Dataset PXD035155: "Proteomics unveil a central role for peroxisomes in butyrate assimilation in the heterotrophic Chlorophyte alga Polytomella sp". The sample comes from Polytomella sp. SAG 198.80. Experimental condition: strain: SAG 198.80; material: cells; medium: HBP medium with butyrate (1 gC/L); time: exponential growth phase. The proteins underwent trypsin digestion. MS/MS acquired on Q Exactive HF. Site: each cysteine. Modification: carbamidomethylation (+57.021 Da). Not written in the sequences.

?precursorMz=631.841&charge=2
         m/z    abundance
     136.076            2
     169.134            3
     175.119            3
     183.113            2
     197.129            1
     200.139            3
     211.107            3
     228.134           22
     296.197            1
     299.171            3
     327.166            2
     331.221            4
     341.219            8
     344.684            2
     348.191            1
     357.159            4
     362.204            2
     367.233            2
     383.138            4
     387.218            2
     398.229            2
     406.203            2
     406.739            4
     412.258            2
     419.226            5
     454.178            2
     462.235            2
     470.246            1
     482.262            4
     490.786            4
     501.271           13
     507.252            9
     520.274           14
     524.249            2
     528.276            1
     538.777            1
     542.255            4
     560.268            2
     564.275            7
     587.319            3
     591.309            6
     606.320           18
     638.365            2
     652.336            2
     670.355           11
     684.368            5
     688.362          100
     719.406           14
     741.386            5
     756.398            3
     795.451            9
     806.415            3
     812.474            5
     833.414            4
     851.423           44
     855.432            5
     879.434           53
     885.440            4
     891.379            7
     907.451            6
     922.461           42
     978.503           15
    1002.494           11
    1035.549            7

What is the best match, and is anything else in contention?
LNIAYPATGSQK
Certainty: very strong, 99%

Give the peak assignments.
136.076 [imm Y], 200.139 [a2], 211.107 [b2-NH3], 228.134 [b2], 299.171 [int NIA], 327.166 [int PATG], 341.219 [b3], 344.684 [y7++], 348.191 [int IAY], 362.204 [y3], 412.258 [b4], 419.226 [y4], 462.235 [int NIAY], 520.274 [y5], 542.255 [int PATGSQ], 591.309 [y6], 670.355 [y7-H2O], 688.362 [y7], 833.414 [y8-H2O], 851.423 [y8], 922.461 [y9], 1035.549 [y10]

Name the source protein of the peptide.
40S ribosomal protein S6 (PPAR00522_LOCUS1364, A0A7S0UK36, Polytomella parva), residues 3 to 14.

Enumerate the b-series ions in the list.
b2, b3 and b4.